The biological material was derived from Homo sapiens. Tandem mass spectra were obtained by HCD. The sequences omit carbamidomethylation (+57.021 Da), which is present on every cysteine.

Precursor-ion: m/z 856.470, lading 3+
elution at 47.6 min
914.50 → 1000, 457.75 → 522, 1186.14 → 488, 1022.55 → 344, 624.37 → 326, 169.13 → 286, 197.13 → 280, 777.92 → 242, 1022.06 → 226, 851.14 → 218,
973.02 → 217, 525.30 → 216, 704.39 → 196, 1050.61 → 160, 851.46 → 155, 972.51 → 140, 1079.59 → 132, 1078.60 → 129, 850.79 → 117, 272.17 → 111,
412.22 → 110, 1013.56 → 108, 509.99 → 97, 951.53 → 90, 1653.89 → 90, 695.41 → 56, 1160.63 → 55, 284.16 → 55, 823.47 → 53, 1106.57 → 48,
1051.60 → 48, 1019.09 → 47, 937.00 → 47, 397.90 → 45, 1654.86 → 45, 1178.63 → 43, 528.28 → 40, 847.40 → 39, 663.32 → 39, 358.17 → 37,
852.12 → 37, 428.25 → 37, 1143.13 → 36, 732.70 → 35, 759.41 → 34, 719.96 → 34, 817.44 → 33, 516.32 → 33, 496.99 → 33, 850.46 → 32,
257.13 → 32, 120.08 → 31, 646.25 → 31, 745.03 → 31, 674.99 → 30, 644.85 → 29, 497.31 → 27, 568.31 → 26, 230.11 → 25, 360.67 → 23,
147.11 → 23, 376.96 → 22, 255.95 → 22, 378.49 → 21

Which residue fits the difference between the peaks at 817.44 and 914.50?
The distance between the peaks is 97.06, which fits the residue mass of proline (P), 97.05.

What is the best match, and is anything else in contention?
PVSQLVAQQVTQQFVPPTQSKKE - 99%

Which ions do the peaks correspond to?
y(8)+: 914.50
y(8)++: 457.75
y(21)++: 1186.14
y(18)++ isotope: 1022.55
b(6)+: 624.37
a(2)+: 169.13
b(2)+: 197.13
y(18)++: 1022.06
y(17)++ isotope: 973.02
b(5)+: 525.30
b(10)+: 1050.61
y(17)++: 972.51
y(19)++: 1078.60
precursor-NH3+++: 850.79
b(4)+: 412.22
y(9)+: 1013.56
b(9)+: 951.53
b(15)+: 1653.89
b(7)+: 695.41
y(10)+: 1160.63
b(3)+: 284.16
b(8)+: 823.47
y(16)++: 937.00
internal-TQQ: 358.17
internal-VSQL: 428.25
y(13)++: 759.41
y(7)+: 817.44
precursor-H2O+++: 850.46
internal-QQ: 257.13
immonium F: 120.08
y(11)++: 644.85
a(5)+: 497.31
internal-TQ: 230.11

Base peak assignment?
The identity of the m/z 914.50 peak is y(8)+: the last 8 residues (PPTQSKKE), charge 1+.

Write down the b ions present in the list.
b2, b3, b4, b5, b6, b7, b8, b9, b10 and b15.

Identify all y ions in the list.
y7, y8, y9, y10, y11, y13, y16, y17, y18, y19 and y21.